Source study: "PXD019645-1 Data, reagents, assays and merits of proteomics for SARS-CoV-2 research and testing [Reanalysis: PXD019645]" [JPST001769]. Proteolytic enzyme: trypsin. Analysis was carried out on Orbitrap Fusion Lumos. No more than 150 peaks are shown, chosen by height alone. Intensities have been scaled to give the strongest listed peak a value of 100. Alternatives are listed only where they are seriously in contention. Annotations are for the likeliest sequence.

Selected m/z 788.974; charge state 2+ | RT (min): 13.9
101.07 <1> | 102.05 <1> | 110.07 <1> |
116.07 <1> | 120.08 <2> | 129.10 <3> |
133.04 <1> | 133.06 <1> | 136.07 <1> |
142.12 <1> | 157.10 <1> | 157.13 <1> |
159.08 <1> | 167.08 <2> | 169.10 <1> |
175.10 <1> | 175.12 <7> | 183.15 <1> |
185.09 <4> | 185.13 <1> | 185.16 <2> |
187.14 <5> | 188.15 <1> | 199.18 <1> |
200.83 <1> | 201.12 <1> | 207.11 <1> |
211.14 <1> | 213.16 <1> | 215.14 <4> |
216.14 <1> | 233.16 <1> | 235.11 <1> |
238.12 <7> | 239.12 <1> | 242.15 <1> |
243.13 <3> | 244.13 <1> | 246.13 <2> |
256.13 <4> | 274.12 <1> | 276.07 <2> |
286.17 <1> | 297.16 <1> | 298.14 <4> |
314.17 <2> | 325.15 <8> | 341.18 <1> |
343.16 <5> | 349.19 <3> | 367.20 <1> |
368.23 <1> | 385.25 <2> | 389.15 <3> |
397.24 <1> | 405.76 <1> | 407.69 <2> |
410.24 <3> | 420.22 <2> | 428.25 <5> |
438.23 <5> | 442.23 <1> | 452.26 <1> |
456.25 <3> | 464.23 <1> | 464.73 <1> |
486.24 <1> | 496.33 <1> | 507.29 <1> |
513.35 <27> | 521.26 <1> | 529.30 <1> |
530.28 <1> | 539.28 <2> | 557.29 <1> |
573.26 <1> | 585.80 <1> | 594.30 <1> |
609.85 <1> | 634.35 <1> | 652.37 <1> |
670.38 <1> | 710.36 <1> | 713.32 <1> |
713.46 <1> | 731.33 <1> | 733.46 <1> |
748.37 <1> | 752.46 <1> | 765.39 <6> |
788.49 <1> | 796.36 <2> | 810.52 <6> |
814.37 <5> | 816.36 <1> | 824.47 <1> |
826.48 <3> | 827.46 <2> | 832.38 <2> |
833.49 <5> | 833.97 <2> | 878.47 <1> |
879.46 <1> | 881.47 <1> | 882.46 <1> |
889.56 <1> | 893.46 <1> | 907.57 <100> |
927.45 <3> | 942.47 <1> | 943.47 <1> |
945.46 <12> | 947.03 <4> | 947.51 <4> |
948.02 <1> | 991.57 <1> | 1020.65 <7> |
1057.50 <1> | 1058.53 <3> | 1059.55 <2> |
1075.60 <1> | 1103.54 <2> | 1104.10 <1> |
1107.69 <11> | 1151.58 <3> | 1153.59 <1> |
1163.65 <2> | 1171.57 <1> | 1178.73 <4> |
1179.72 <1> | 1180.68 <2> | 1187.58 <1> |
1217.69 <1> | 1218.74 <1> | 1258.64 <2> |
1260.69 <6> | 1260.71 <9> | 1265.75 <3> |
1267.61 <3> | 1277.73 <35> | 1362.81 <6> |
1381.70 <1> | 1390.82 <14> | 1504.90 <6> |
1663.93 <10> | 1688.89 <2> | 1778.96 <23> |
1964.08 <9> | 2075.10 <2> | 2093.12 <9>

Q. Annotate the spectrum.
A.
175.12	y1+ +R
713.46	y6+
810.52	y7+ +P
405.76	y7++
907.57	y8+ +P
1020.65	y9+ +L
1107.69	y10+ +S
1178.73	y11+ +A
1265.75	y12+ +S
1362.81	y13+ +P
215.14	b2+ +LT
557.29	b6+
670.38	b7+ +L
397.24	y7-NH3++
452.26	b5-H2O+
539.28	b6-H2O+
652.37	b7-H2O+
187.14	a2+
529.30	a6+
238.12	int. PSA-H2O
256.13	int. PSA
297.16	int. PAQ
343.16	int. PSAS
410.24	int. PAQL
456.25	int. PSASL
507.29	int. PPAQL
101.07	immonium Q
188.15	a2+ isotope
216.14	b2+ isotope
239.12	int. PSA-H2O isotope

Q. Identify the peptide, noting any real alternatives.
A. LTPSASLPPAQLLLR
Reliability: 0.99